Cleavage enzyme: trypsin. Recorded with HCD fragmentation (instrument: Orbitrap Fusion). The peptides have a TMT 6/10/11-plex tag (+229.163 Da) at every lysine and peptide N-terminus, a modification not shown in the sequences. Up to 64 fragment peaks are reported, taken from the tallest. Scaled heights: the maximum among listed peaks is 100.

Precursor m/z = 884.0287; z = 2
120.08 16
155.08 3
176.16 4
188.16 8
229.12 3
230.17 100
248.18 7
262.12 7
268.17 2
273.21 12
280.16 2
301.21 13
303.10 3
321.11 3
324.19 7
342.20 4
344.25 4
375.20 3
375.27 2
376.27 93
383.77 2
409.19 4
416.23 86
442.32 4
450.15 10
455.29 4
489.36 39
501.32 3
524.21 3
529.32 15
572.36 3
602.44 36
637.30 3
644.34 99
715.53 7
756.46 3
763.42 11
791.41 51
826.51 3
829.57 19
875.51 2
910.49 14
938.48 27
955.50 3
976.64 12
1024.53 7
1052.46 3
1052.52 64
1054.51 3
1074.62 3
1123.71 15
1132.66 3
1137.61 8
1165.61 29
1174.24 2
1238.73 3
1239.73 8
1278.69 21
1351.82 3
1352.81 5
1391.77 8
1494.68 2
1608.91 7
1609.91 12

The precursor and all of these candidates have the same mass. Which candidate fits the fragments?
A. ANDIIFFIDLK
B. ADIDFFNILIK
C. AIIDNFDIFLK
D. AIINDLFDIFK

Chosen: B (ADIDFFNILIK).

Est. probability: 99%
Matched peaks: 376.27 -> y1+, 489.36 -> y2+, 602.44 -> y3+, 715.53 -> y4+, 829.57 -> y5+, 976.64 -> y6+, 1123.71 -> y7+, 1238.73 -> y8+, 1351.82 -> y9+, 301.21 -> b1+, 416.23 -> b2+, 529.32 -> b3+, 644.34 -> b4+, 791.41 -> b5+, 938.48 -> b6+, 1052.52 -> b7+, 1165.61 -> b8+, 1278.69 -> b9+, 1391.77 -> b10+, 273.21 -> a1+, 501.32 -> a3+, 763.42 -> a5+, 910.49 -> a6+, 1024.53 -> a7+, 1137.61 -> a8+, 875.51 -> parent-NH3++, 229.12 -> int. DI, 262.12 -> int. FN, 375.20 -> int. FNI, 409.19 -> int. FFN, 524.21 -> int. DFFN, 120.08 -> imm. F, 230.17 -> tag ion